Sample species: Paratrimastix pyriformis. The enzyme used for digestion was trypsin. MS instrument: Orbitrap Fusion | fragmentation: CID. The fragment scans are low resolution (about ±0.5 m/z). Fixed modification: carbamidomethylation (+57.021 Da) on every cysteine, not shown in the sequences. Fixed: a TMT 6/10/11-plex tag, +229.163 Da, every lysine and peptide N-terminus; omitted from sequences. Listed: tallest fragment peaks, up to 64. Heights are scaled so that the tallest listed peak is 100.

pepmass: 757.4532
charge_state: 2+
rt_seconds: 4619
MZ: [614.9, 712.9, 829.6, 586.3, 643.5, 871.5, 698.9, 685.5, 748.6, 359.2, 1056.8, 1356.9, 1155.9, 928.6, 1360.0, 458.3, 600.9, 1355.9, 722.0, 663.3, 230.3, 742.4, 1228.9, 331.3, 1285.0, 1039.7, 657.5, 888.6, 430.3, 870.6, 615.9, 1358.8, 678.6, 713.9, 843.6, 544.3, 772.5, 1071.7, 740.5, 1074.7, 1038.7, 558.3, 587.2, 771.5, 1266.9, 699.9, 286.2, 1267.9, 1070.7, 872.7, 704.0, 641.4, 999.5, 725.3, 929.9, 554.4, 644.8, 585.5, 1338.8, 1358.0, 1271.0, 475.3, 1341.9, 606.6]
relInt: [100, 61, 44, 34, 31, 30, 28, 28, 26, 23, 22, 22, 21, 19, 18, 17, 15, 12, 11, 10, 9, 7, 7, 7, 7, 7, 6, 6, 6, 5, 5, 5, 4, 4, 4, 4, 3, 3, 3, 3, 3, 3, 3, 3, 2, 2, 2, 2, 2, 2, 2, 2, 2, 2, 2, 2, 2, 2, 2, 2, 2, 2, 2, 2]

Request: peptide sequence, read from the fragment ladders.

Precursor m/z 757.4532, charge 2+, neutral mass 1512.892 Da.

y ions read from the C-terminal end; the starting point is water plus a proton (19.018):
y ion 286.2: +267.2 = an unread stretch
y ion 643.5: +357.3 = K(+229.16)
y ion 772.5: +129.0 = E
y ion 829.6: +57.1 = G
y ion 928.6: +99.0 = V
y ion 1056.8: +128.2 = Q
y ion 1155.9: +99.1 = V
What is left from the last y ion to MH+: 358.0 = E with the terminal +229.16

b series, N-terminal end first, starting from the mass of a proton (1.007):
b1 359.2: +358.2 = E with the terminal +229.16
b2 458.3: +99.1 = V
b3 586.3: +128.0 = Q
b4 685.5: +99.2 = V
b5 742.4: +56.9 = G
b6 871.5: +129.1 = E
b7 1228.9: +357.4 = K(+229.16)
(MH+ - H2O) less the final b ion: 267.0 = an unread stretch

Partial sequence: EVQVGEK[267.2 Da].

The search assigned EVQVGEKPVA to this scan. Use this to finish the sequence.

The gap of 267.2 is PVA, calculated 267.158.
The peptide's calculated mass is 1512.892 Da.

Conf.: confident
Peak assignments:
  286.2 y3
  643.5 y4
  772.5 y5
  829.6 y6
  928.6 y7
  1056.8 y8
  1155.9 y9
  359.2 b1
  458.3 b2
  586.3 b3
  685.5 b4
  742.4 b5
  871.5 b6
  1228.9 b7
  614.9 b7^2
  663.3 b8^2
  712.9 b9^2
  1038.7 y8-18
  1039.7 y8-17
  331.3 a1
  430.3 a2
  558.3 a3
  657.5 a4
  843.6 a6
  748.6 parent-18^2
  587.2 b3 iso1